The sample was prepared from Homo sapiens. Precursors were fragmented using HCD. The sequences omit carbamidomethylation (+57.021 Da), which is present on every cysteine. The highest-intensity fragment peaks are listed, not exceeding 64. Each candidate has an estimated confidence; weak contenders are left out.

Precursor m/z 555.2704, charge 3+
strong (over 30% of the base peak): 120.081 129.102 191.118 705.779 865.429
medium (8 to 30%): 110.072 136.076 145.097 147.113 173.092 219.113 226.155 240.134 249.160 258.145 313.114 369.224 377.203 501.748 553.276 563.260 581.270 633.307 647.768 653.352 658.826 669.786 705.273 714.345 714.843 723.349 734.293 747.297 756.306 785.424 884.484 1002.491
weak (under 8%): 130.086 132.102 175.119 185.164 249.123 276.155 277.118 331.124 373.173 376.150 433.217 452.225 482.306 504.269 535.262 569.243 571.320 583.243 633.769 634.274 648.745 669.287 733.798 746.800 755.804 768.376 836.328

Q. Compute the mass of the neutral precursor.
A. First m/z − 1.00728, then × 3: 1662.789 Da.

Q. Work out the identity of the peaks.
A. 147.11 [y1], 276.16 [y2], 377.20 [y3], 653.35 [y5], 768.38 [y6], 865.43 [y7], 433.22 [y7^2+], 1002.49 [y8], 501.75 [y8^2+], 658.83 [y11^2+], 723.35 [y12^2+], 219.11 [b2], 129.10 [y1-H2O], 130.09 [y1-NH3], 258.15 [y2-H2O], 714.35 [y12-H2O^2+], 191.12 [a2], 249.12 [FE-CO internal], 277.12 [FE internal], 313.11 [ENS-H2O internal], 331.12 [ENS internal], 376.15 [PDY internal], 452.23 [NSLH internal], 110.07 [imm H], 120.08 [imm F], 136.08 [imm Y], 714.84 [y12-H2O^2+ isotope]

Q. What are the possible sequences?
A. AFENSLHPDYITEK
Estimated probability: 0.99

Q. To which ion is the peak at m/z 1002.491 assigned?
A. Assignment for m/z 1002.491: y8, i.e. the last 8 residues (HPDYITEK), charge 1+.

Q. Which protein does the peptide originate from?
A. 3-galactosyl-N-acetylglucosaminide 4-alpha-L-fucosyltransferase FUT3 (FUT3, P21217), residues 246 to 259; the same sequence is also encoded elsewhere (other genes: 2).